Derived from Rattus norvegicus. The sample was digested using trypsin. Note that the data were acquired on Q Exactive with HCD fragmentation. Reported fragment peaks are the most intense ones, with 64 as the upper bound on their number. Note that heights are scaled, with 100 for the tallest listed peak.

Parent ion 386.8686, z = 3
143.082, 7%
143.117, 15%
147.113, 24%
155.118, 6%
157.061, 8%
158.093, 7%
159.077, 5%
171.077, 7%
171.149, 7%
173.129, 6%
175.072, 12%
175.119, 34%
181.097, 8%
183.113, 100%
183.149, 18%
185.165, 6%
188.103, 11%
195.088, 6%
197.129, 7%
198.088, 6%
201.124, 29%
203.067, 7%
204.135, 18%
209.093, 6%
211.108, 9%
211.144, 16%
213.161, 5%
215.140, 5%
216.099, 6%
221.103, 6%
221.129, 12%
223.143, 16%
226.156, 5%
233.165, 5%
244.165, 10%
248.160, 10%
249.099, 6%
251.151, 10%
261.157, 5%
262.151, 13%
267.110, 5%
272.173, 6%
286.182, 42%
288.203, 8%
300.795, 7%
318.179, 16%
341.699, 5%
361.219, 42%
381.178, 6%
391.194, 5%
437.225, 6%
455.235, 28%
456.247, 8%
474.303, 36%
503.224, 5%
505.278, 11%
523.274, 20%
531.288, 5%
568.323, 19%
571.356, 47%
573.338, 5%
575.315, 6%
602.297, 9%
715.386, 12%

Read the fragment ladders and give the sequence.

A precursor at m/z 386.8686 with charge 3+ means a neutral mass of 1157.584 Da.

Here is the y series, read from the C-terminus and starting from water plus a proton (19.018):
y1 147.113: +128.095 = K
y2 261.157: +114.044 = N
y3 318.179: +57.022 = G
y4 455.235: +137.056 = H
y5 568.323: +113.088 = L/I
y6 715.386: +147.063 = F
MH+ exceeds the last y ion by 443.21, corresponding to residues left unassigned

The steps fix [443.21]FLHGNK, where a mass stands for residues that they leave open. Each L may be isoleucine.

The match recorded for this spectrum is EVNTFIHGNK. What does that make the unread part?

443.21 Da is EVNT, whose residues add up to 443.202.
Its calculated mass is 1157.583 Da, and the precursor gives 1157.584.

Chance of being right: 0.99
Peak annotations:
147.11 → y1
201.12 → a2
211.11 → b2-H2O
261.16 → y2
318.18 → y3
437.23 → y4-H2O
455.24 → y4
568.32 → y5
715.39 → y6